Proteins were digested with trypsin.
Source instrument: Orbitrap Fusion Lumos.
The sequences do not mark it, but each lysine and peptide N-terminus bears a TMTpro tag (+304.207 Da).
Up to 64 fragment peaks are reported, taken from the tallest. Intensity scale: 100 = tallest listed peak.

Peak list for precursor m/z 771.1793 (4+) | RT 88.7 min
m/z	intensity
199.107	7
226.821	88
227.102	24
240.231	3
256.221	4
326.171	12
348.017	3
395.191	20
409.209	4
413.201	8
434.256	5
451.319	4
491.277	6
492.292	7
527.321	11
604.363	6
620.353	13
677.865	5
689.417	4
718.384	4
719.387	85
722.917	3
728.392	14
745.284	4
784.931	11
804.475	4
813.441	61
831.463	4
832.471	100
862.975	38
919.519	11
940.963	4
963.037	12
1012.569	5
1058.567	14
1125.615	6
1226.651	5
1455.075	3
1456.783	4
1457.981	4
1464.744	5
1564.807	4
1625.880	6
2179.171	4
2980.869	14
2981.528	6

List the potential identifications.
EGLDIPEVSLVGITDADKEGFLR
Probability correct: 99%

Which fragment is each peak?
199.107 -> internal PE-CO | 227.102 -> internal PE | 326.171 -> internal DIP | 413.201 -> internal PEVS | 434.256 -> b_1 | 491.277 -> b_2 | 492.292 -> y_4 | 527.321 -> y_6 2+ | 604.363 -> b_3 | 620.353 -> y_8 2+ | 677.865 -> y_9 2+ | 719.387 -> b_4 | 728.392 -> y_10 2+ | 784.931 -> y_11 2+ | 804.475 -> a_5 | 813.441 -> y_12 2+ | 832.471 -> b_5 | 862.975 -> y_13 2+ | 919.519 -> y_14 2+ | 963.037 -> y_15 2+ | 1012.569 -> y_16 2+ | 1058.567 -> b_7 | 1125.615 -> y_18 2+ | 1226.651 -> b_9-H2O | 1625.880 -> y_12

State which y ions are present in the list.
y4, y6, y8, y9, y10, y11, y12, y13, y14, y15, y16 and y18.

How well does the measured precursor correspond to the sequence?
Using the theoretical m/z of 771.1795, one obtains an error of -0.3 ppm.

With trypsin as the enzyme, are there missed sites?
1 skipped, after K18.